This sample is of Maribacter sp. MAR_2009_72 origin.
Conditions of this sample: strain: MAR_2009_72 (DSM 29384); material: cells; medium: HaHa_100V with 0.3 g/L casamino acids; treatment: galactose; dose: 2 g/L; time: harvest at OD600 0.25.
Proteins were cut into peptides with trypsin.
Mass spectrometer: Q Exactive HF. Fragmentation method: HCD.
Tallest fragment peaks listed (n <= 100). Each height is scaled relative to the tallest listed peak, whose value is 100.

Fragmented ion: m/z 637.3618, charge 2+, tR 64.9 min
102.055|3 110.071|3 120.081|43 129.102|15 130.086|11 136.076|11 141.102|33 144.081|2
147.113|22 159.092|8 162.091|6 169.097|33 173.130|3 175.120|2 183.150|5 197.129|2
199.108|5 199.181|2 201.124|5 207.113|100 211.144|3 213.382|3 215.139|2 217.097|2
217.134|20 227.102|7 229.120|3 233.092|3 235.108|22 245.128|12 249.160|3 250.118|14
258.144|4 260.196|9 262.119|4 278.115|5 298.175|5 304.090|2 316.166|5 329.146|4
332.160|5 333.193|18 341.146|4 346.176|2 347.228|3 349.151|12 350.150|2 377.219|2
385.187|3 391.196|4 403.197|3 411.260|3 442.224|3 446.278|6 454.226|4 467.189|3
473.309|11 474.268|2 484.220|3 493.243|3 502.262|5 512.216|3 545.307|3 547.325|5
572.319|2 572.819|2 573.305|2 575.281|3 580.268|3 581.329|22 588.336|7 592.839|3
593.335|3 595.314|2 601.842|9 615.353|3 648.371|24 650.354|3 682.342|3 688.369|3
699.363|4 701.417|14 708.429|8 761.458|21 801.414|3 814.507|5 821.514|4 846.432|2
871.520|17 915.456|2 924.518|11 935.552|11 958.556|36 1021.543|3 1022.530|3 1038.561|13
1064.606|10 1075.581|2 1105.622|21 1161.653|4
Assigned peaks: 147.113 is y1, 260.196 is y2, 473.309 is y4, 588.336 is y5, 701.417 is y6, 814.507 is y7, 871.520 is y8, 958.556 is y9, 1105.622 is y10, 601.842 is y11++, 169.097 is b2, 316.166 is b3, 403.197 is b4, 573.305 is b6, 801.414 is b8, 915.456 is b9, 129.102 is y1-H2O, 130.086 is y1-NH3, 592.839 is y11-H2O++, 593.335 is y11-NH3++, 385.187 is b4-H2O, 141.102 is a2, 545.307 is a6, 258.144 is int. SGI, 329.146 is int. DNV, 332.160 is int. PFS, 502.262 is int. PFSGI, 615.353 is int. PFSGII, 120.081 is immonium F
Peptide: APFSGIIDNVIK
Confidence in the match: firm
Calculated monoisotopic mass: 1272.7078 Da; Precursor mass error: +1.0 ppm; Share of listed intensity explained: 39%; Cleavages seen: 11 of 11; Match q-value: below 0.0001; Observed mass: 1272.709 Da
Probable co-eluting peptide: SFNYITTLWK/2 at m/z 636.84, with 235.108 is b2, 333.193 is y2, 349.151 is b3, 446.278 is y3, 512.216 is b4, 547.325 is y4, 648.371 is y5, 761.458 is y6, 924.518 is y7, 1038.561 is y8